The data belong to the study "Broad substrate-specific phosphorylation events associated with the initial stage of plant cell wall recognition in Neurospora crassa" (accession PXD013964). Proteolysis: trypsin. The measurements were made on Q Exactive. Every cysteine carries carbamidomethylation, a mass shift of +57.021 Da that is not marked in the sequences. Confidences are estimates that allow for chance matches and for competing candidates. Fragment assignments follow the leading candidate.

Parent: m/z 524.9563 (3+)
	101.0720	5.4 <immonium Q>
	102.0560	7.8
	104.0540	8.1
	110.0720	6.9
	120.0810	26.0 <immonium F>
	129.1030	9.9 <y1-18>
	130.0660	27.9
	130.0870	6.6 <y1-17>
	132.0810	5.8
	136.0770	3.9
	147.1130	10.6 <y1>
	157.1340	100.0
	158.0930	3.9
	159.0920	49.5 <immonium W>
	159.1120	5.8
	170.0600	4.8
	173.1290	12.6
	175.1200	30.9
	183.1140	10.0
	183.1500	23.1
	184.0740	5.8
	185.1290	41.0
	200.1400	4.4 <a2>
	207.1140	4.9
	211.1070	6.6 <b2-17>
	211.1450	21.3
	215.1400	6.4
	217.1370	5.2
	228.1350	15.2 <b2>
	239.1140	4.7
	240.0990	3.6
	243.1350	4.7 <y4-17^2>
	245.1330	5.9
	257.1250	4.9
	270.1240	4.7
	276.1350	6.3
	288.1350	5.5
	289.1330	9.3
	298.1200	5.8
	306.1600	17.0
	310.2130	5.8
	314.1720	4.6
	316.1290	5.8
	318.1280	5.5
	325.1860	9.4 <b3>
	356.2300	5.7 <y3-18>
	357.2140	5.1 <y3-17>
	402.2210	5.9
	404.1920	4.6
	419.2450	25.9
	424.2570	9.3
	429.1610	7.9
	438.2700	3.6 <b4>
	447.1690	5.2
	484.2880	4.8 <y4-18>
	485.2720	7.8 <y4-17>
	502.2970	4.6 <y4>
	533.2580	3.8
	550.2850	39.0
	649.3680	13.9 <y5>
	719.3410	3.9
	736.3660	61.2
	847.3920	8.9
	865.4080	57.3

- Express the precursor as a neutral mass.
  The value is 1571.847 Da, the product of (m/z − 1.00728) and 3.

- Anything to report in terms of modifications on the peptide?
  None.

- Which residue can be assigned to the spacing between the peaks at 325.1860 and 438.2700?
  The two peaks differ by 113.0840; this matches leucine or isoleucine (L/I), residue mass 113.0841.

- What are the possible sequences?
  INPLVNWSFQQVK
Estimated probability: 99%

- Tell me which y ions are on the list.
  y1, y4 and y5.